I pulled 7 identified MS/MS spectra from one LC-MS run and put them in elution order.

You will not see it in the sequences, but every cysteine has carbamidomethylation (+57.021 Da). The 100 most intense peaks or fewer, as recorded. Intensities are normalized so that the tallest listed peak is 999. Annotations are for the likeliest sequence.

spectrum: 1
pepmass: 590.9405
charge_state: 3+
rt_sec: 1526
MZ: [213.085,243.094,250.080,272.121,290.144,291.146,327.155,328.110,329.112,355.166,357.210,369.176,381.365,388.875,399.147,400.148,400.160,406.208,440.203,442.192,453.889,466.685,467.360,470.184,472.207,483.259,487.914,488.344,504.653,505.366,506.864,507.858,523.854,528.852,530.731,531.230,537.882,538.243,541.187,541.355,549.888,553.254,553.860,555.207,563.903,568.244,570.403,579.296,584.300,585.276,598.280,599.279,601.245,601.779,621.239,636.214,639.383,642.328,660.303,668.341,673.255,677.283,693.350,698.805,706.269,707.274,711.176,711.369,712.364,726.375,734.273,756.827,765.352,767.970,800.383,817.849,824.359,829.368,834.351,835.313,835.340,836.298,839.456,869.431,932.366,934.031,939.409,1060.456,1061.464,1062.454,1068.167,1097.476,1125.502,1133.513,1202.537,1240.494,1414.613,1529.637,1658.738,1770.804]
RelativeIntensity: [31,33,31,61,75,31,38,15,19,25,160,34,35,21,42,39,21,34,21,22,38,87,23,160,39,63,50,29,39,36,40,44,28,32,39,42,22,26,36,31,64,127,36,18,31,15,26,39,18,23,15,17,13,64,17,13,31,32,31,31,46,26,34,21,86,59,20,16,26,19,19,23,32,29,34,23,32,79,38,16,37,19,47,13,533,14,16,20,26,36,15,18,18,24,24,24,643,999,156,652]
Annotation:
290.144 y2
706.269 y5
835.313 y6
932.366 y7
466.685 y7^2
1060.456 y8
530.731 y8^2
1202.537 y10
601.779 y10^2
1414.613 y12
472.207 y12^3
1529.637 y13
829.368 y14^2
357.210 b3
711.369 b7
839.456 b8
698.805 y12-H2O^2
693.350 b7-H2O
585.276 precursor-NH3^3
1770.804 precursor
213.085 internal DP
328.110 internal DPD
399.147 internal DPDA
291.146 y2 M+1
531.230 y8^2 M+1
707.274 y5 M+1
1061.464 y8 M+1
Best hit: IKDPDAAKPEDWDDR, probability 99%
Molecular formula: C76H115N21O28
Intensity explained: 61%
Taxon: Bos taurus

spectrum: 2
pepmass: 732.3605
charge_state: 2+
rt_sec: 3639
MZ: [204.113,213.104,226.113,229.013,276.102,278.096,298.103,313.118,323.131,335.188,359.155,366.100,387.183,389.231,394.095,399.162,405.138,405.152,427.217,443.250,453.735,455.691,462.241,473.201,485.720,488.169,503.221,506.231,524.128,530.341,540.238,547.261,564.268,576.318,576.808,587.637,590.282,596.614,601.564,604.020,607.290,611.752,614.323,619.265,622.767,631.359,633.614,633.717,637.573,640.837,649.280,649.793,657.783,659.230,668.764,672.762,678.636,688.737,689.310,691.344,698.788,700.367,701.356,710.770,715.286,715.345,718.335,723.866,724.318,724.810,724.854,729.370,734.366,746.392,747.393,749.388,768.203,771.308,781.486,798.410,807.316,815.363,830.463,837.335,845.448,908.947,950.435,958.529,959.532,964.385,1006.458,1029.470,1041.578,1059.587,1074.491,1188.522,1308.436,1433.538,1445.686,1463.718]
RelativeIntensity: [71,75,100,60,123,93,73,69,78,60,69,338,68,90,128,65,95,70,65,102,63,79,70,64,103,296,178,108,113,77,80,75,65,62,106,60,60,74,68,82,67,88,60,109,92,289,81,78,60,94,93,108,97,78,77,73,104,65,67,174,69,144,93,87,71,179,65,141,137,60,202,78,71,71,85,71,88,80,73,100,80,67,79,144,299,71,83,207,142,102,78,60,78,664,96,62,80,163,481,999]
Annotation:
389.231 y3
631.359 y5
746.392 y6
845.448 y7
958.529 y8
1059.587 y9
276.102 b2
405.138 b3
619.265 b5
718.335 b6
614.323 y5-NH3
729.370 y6-NH3
1041.578 y9-H2O
488.169 b4-H2O
815.363 b7-H2O
1463.718 precursor
959.532 y8 M+1
Best hit: M[+15.9949]QETLVDLELEK, probability 99%
Molecular formula: C62H106N14O24S
Intensity explained: 32%
Taxon: Bos taurus

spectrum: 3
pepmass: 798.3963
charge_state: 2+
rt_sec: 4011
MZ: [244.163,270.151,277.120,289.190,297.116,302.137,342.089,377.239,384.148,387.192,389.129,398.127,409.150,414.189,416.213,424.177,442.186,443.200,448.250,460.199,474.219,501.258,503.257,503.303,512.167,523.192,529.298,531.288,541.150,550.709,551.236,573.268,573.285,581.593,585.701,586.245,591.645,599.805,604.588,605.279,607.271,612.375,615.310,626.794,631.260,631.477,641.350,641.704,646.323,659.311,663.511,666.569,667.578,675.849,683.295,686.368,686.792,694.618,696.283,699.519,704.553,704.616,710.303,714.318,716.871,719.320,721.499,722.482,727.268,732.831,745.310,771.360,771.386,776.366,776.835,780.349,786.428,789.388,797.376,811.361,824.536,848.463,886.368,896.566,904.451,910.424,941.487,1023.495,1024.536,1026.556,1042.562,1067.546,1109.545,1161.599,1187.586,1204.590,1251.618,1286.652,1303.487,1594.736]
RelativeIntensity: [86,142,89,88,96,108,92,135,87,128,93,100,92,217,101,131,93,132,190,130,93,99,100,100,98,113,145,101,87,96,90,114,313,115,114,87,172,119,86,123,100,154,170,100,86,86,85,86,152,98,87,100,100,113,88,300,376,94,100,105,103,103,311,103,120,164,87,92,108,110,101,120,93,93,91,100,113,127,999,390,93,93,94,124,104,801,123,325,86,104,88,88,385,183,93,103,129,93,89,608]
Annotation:
448.250 y4
710.303 y6
811.361 y7
910.424 y8
1251.618 y11
675.849 y12^2
460.199 b5
573.285 b6
686.368 b7
531.288 y5-CH4SO
503.257 y9-H2O^2
442.186 b5-H2O
789.388 precursor-H2O^2
Best hit: TGSVDIIVTDM[+15.9949]PFGK, probability 99%
Molecular formula: C70H114N16O24S
Intensity explained: 21%
Taxon: Bos taurus

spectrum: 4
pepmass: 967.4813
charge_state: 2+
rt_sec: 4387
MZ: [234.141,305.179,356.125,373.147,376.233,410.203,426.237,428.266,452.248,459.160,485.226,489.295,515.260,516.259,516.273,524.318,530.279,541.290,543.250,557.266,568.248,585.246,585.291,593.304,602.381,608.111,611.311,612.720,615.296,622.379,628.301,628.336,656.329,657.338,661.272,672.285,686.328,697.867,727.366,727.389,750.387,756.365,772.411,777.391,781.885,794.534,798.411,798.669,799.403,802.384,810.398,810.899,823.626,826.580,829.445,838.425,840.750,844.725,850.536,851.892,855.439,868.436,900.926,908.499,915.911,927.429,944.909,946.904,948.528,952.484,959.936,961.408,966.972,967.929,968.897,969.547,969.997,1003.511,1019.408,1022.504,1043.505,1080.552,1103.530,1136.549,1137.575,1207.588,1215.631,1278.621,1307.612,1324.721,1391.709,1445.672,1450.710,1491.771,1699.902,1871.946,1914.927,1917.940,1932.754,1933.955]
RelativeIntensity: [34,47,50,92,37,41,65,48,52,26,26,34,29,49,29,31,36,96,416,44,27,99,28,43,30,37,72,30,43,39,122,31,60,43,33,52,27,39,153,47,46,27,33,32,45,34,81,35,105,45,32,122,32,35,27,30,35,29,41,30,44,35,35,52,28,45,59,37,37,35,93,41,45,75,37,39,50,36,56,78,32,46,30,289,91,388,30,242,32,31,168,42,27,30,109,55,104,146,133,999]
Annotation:
234.141 y2
305.179 y3
489.295 y5
602.381 y6
1022.504 y10
1136.549 y12
1207.588 y13
1278.621 y14
1391.709 y15
373.147 b3
543.250 b5
656.329 b6
727.366 b7
798.411 b8
855.439 b9
1445.672 b15
772.411 y17-H2O^2
628.336 a6
1933.955 precursor
657.338 b6 M+1
Best hit: WADAVIAAGGDGTM[+15.9949]LLAASK, probability 99%
Molecular formula: C84H136N22O28S
Intensity explained: 46%
Taxon: Bos taurus

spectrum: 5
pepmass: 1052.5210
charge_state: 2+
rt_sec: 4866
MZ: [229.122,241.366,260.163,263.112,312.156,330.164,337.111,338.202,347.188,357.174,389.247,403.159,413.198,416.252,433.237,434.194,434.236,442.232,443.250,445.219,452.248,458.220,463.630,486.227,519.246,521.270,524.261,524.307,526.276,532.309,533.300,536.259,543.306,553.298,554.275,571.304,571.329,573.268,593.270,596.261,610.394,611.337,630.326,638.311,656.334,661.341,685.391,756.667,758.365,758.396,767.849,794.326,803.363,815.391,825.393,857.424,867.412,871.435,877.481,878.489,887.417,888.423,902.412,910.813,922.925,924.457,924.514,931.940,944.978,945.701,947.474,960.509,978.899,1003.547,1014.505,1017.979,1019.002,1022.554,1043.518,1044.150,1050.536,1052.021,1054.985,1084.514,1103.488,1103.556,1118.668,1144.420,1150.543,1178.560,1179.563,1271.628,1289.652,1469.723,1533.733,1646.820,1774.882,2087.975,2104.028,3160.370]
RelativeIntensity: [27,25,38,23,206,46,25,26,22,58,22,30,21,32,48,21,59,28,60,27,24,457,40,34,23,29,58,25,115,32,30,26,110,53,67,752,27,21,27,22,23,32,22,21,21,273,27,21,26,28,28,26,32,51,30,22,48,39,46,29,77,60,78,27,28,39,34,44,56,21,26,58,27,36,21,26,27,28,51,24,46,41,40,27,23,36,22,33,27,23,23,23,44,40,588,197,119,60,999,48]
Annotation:
433.237 y4
532.309 y5
661.341 y6
1289.652 y12
1533.733 y14
1646.820 y15
1774.882 y16
330.164 b3
458.220 b4
571.304 b5
815.391 b7
902.412 b8
1271.628 y12-H2O
758.365 y14-H2O^2
312.156 b3-H2O
553.298 b5-H2O
554.275 b5-NH3
543.306 a5
1043.518 precursor-H2O^2
2104.028 precursor
403.159 internal PM[+15.9949]SA
Best hit: DTLQLPM[+15.9949]SAEELVEVSQAK, probability 90%
Molecular formula: C89H150N22O34S
Intensity explained: 62%
Taxon: Bos taurus

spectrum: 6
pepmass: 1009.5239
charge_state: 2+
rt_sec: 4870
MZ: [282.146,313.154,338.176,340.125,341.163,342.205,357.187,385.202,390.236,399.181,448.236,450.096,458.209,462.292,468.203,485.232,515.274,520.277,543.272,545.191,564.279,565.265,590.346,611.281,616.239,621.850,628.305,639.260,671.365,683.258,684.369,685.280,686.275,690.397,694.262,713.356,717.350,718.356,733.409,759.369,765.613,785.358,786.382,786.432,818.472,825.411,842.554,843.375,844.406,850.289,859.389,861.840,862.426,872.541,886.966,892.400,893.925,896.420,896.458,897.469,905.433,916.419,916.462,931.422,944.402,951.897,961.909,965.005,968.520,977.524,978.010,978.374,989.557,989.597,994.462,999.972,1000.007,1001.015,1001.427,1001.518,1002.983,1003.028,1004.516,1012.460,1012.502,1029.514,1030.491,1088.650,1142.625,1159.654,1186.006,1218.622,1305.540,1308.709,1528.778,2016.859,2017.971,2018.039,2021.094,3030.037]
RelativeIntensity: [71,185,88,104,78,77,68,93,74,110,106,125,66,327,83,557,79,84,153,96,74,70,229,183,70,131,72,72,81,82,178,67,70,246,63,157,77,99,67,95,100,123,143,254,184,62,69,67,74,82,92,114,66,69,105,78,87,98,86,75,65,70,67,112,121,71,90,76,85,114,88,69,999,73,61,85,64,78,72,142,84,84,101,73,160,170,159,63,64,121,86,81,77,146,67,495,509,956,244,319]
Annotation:
462.292 y4
590.346 y5
989.557 y9
1088.650 y10
1159.654 y11
485.232 b4
859.389 b7
1029.514 b9
1142.625 y11-NH3
886.966 y16-H2O^2
338.176 b3-H2O
468.203 b4-NH3
1012.460 b9-NH3
977.524 precursor-CH4SO^2
1001.015 precursor-NH3^2
2018.039 precursor
1001.518 precursor-NH3^2 M+1
Best hit: NLQEQVM[+15.9949]AVTAQVQTLTK, probability 90%
Molecular formula: C85H148N24O30S
Intensity explained: 32%
Taxon: Bos taurus

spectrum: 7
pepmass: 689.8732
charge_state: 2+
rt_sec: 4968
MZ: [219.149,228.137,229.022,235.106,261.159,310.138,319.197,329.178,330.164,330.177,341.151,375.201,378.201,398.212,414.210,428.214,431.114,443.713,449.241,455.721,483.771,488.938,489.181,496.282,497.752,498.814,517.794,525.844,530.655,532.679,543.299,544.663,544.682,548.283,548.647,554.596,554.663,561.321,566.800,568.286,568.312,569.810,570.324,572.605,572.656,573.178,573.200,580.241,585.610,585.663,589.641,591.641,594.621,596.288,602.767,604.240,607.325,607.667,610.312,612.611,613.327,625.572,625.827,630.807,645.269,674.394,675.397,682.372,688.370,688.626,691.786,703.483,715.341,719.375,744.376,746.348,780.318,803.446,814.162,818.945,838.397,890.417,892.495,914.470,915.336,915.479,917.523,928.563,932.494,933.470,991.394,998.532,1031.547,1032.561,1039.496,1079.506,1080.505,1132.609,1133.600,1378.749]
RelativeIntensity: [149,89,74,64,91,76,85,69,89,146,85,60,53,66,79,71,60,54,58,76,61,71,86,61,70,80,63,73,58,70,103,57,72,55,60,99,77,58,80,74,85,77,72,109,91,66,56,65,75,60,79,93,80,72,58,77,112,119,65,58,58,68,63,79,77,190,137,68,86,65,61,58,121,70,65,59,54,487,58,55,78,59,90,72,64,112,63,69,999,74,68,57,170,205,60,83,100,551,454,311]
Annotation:
319.197 y3
561.321 y5
674.394 y6
803.446 y7
932.494 y8
1031.547 y9
1132.609 y10
566.800 y10^2
914.470 y8-H2O
915.479 y8-NH3
607.325 y11-H2O^2
330.177 b3-H2O
219.149 a2
330.164 internal TVE
675.397 y6 M+1
Best hit: FVTVEELLETAK, probability 99%
Molecular formula: C63H103N13O21
Intensity explained: 33%
Taxon: Bos taurus

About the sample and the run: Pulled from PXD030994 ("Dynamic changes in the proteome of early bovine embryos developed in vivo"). The sample originates from Bos taurus. Conditions of this sample: strain: Holstein (donor dams); material: pooled embryos; setting: developed in vivo; time: blastocyst. Enzymatic digestion was performed using trypsin. Spectra from timsTOF Pro.